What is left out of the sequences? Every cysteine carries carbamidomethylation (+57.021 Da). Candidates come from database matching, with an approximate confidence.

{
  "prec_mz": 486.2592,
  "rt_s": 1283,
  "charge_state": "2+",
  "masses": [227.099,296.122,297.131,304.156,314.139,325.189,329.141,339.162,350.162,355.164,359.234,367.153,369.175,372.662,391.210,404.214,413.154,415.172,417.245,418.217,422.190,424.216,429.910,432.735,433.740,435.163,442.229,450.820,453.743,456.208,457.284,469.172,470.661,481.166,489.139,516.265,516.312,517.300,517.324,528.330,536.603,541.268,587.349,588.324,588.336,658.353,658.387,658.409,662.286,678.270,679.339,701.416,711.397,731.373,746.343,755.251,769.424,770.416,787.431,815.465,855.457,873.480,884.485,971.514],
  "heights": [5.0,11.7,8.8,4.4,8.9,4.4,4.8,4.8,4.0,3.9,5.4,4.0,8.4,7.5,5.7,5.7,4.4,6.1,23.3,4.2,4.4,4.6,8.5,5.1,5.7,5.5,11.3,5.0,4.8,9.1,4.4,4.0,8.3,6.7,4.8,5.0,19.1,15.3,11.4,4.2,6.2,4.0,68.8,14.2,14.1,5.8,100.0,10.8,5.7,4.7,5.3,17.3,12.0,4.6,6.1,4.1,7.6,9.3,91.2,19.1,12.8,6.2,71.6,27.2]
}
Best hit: SPEAAVLER
How sure: 99%
Mods: none
Bond coverage: 6 of 8
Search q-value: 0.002
Source protein: NADPH-dependent 7-cyano-7-deazaguanine reductase (queF, B8H0X4)
Taxon: Caulobacter vibrioides
Neutral mass: 970.504 Da
Cleavage: one end was not made by the enzyme
Annotated peaks:
b3-H2O 296.122
internal PEAA 369.175
y3 417.245
y8-H2O²⁺ 433.740
b5 456.208
y4 516.312
y5 587.349
y6 658.387
y7-H2O 769.424
y7 787.431
y8 884.485
p 971.514

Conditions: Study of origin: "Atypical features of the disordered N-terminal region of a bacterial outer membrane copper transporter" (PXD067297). Taxon: Caulobacter vibrioides NA1000. Conditions of this sample: strain: NA1000; medium: PYE. Enzymatic digestion was performed using trypsin. The measurements were made on timsTOF Pro.